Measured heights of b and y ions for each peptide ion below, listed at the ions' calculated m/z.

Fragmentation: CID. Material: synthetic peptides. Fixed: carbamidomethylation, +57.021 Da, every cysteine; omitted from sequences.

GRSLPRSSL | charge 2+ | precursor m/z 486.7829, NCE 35
214.130 18 b2
219.134 12 y2
301.162 18 b3
334.204 41 b6++
377.720 24 b7++
380.222 12 y7++
414.246 47 b4
421.236 71 b8++
458.272 29 y8++
462.267 12 y4
559.320 100 y5
672.404 24 y6
759.436 59 y7

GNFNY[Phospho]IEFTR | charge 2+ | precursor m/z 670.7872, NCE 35
276.167 14 y2
319.140 6 b3
423.235 41 y3
433.183 4 b4
511.721 4 y7++
552.278 39 y4
585.255 100 y8++
642.276 18 y9++
665.362 30 y5
676.213 1 b5
789.297 12 b6
908.391 27 y6
918.339 14 b7
1022.434 37 y7
1065.408 10 b8
1166.455 6 b9
1169.503 4 y8

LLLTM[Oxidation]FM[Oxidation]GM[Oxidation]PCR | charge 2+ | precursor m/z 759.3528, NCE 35
227.175 4 b2
335.150 1 y2
340.259 4 b3
432.202 100 y3
441.307 5 b4
539.203 5 y8++
579.238 7 y4
588.343 6 b5
589.727 43 y9++
636.259 39 y5
646.269 73 y10++
702.811 12 y11++
735.411 9 b6
783.295 18 y6
882.446 14 b7
930.363 37 y7
939.468 3 b8
1077.398 23 y8
1086.503 60 b9
1178.446 32 y9
1183.556 1 b10
1291.530 8 y10
1343.587 13 b11

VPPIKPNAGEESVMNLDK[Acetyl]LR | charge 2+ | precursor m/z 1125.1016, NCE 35
407.265 9 b4
458.309 17 y3
535.360 7 b5
573.336 3 y4
686.420 2 y5
746.456 2 b7
800.462 7 y6
809.399 2 y14++
817.493 4 b8
857.925 7 y15++
874.515 2 b9
921.973 14 y16++
931.503 9 y7
978.515 3 y17++
1003.557 5 b10
1027.041 46 y18++
1030.571 3 y8
1038.046 1 b19++
1075.567 92 y19++
1117.603 17 y9
1219.632 2 b12
1246.646 8 y10
1318.700 6 b13
1375.689 3 y11
1432.710 13 y12
1449.741 3 b14
1503.747 4 y13
1563.784 2 b15
1617.790 1 y14
1676.868 4 b16
1714.843 100 y15
1791.895 9 b17
1842.938 5 y16
1956.022 7 y17

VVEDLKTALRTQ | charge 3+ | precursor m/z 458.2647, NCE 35
199.144 12 b2
328.187 1 b3
345.201 2 y6++
404.225 2 y3
409.248 2 y7++
428.742 2 b8++
443.214 6 b4
465.790 7 y8++
517.309 5 y4
523.304 10 y9++
556.298 3 b5
563.335 6 b10++
587.825 100 y10++
588.346 94 y5
613.859 2 b11++
637.359 24 y11++
684.393 1 b6
689.394 4 y6

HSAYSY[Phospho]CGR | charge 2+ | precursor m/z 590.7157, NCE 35
175.119 3 y1
225.098 30 b2
230.103 2 b4++
232.140 8 y2
296.135 5 b3
361.620 2 y5++
392.171 23 y3
395.134 10 b6++
443.152 4 y6++
459.199 6 b4
475.149 1 b7++
478.670 8 y7++
503.660 3 b8++
522.186 20 y8++
546.231 9 b5
722.233 1 y5
789.260 12 b6
885.296 37 y6
949.291 7 b7
956.333 100 y7
1006.312 3 b8
1043.365 80 y8

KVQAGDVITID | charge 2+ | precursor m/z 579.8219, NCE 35
242.648 3 b5++
247.129 22 y2
348.177 28 y3
356.229 8 b3
406.237 3 b8++
427.266 6 b4
456.761 19 b9++
461.261 19 y4
484.288 6 b5
513.303 100 b10++
560.329 14 y5
599.315 11 b6
675.356 3 y6
698.383 25 b7
732.377 3 y7
803.415 14 y8
811.467 69 b8
912.515 58 b9
931.473 6 y9
1030.542 8 y10

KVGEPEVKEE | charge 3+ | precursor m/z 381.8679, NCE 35
148.060 4 y1
207.621 2 b4++
228.171 11 b2
252.637 26 y4++
256.147 8 b5++
277.103 1 y2
285.192 3 b3
317.158 1 y5++
320.669 64 b6++
365.685 57 y6++
370.203 100 b7++
405.198 29 y3
414.235 68 b4
430.206 2 y7++
434.250 2 b8++
458.717 3 y8++
498.772 14 b9++
504.266 100 y4
508.251 3 y9++
511.287 7 b5
633.309 6 y5
640.330 17 b6
730.362 1 y6

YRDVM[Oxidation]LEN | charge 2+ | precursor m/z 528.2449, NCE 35
262.103 9 y2
320.172 6 b2
375.187 19 y3
397.697 8 b6++
435.199 8 b3
446.713 8 y7++
462.218 81 b7++
522.223 5 y4
534.267 4 b4
681.302 28 b5
736.318 4 y6
794.387 31 b6
923.429 100 b7

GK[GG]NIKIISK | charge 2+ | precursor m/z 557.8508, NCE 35
234.145 57 y2
300.167 15 b2
347.229 36 y3
384.740 4 b6++
408.271 2 y7++
414.210 11 b3
441.282 5 b7++
460.313 36 y4
484.798 4 b8++
527.294 25 b4
529.340 55 y8++
588.408 33 y5
655.389 12 b5
701.492 21 y6
768.473 42 b6
815.535 67 y7
881.557 100 b7
968.589 30 b8